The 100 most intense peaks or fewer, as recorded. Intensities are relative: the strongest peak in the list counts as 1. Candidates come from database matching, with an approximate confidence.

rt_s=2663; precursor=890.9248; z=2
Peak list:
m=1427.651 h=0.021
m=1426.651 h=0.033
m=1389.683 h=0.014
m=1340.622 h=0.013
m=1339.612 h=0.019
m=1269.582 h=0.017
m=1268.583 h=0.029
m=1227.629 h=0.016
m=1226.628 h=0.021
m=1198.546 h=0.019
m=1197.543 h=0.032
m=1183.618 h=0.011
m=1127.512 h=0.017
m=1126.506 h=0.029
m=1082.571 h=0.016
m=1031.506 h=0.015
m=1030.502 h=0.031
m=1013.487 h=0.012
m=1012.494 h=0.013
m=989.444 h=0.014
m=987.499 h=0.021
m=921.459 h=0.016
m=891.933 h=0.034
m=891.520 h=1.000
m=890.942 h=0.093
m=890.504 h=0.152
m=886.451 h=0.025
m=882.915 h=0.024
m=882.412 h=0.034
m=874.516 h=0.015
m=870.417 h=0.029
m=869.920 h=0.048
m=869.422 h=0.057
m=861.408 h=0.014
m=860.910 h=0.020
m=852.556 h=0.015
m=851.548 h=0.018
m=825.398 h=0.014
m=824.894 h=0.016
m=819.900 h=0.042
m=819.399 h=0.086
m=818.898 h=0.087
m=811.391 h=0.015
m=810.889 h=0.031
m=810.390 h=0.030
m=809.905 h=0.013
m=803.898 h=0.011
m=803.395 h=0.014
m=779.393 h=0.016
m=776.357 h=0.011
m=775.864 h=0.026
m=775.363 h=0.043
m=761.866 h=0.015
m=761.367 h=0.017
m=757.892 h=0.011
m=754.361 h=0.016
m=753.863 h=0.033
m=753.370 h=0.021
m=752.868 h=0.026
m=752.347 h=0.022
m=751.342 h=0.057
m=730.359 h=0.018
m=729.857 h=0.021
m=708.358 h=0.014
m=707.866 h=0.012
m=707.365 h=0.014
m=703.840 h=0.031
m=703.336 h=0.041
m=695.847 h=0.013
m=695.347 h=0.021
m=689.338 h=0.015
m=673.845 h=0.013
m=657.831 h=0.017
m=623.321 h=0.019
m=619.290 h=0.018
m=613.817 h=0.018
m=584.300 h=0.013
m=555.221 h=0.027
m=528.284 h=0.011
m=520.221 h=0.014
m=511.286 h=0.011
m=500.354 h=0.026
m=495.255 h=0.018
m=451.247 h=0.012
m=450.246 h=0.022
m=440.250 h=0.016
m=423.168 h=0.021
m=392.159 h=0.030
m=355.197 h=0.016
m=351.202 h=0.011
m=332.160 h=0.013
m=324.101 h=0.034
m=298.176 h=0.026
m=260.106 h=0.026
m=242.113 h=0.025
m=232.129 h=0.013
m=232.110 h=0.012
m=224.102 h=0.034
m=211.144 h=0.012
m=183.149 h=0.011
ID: (+43.01)-TPLSAAAHTHPVYC(+57.02)VN
Reliability: near certain, 99%
Could also be: n/a
Precursor mass error: -0.7 ppm
Cleavages seen: 13 of 15
Residues the ladder does not order: T9-H10, P11-V12
Interpreted peaks:
| m/z | ion |
|---|---|
| 818.898 | y(15)^2 |
| 819.399 | y(15)^2 M+1 |
| 751.342 | y(6) |
| 775.363 | b(14)^2 |
| 819.900 | y(15)^2 M+2 |
| 882.412 | p-17^2 |
| 224.102 | b(2)-18 |
| 324.101 | int(YC(+57.02)) |
| 1426.651 | y(13) |
| 1197.543 | y(10) |
| 1030.502 | b(10) |
| 810.889 | y(15)-17^2 M+1 |
| 392.159 | y(3) |
| 810.390 | y(15)-17^2 |
| 1268.583 | y(11) |
| 1126.506 | y(9) |
| 555.221 | y(4) |
| 775.864 | b(14)^2 M+1 |
| 260.106 | int(C(+57.02)V) |
| 298.176 | int(PLS) |
| 242.113 | b(2) |
| 882.915 | p-17^2 M+1 |
| 752.347 | y(6) M+1 |
| 1226.628 | b(12) |
| 1427.651 | y(13) M+1 |
| 695.347 | b(13)^2 |
| 423.168 | int(VYC(+57.02)) |
| 1339.612 | y(12) |
| 1198.546 | y(10) M+1 |
| 613.817 | b(12)^2 |
| 619.290 | int(PVYC(+57.02)V) |
| 495.255 | b(5)-18 |
| 1127.512 | y(9) M+1 |
| 761.367 | y(14)-18^2 |
| 1269.582 | y(11) M+1 |
| 440.250 | int(PLSAA) |
| 355.197 | b(3) |
| 1227.629 | b(12) M+1 |
| 824.894 | b(15)^2 |
| 1031.506 | b(10) M+1 |
| 811.391 | y(15)-17^2 M+2 |
| 761.866 | y(14)-18^2 M+1 |
| 825.398 | b(15)^2 M+1 |
| 989.444 | y(8) |
| 520.221 | int(PVYC(+57.02)) |
| 1389.683 | b(13) |
| 232.129 | y(2) |
| 695.847 | b(13)^2 M+1 |
| 1340.622 | y(12) M+1 |
| 1012.494 | b(10)-18 |
| 584.300 | b(6) |
| 232.110 | int(C(+57.02)V-28) |
| 211.144 | int(PL) |
| 511.286 | int(PLSAAA) |
| 183.149 | int(PL-28) |

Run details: The biological material was derived from Homo sapiens. Experimental condition: strain: BT-474; material: cultured breast cancer cells; extract: full proteome, hydrophilic strong anion exchange fractionation; fraction: 6. Acquired with HCD fragmentation.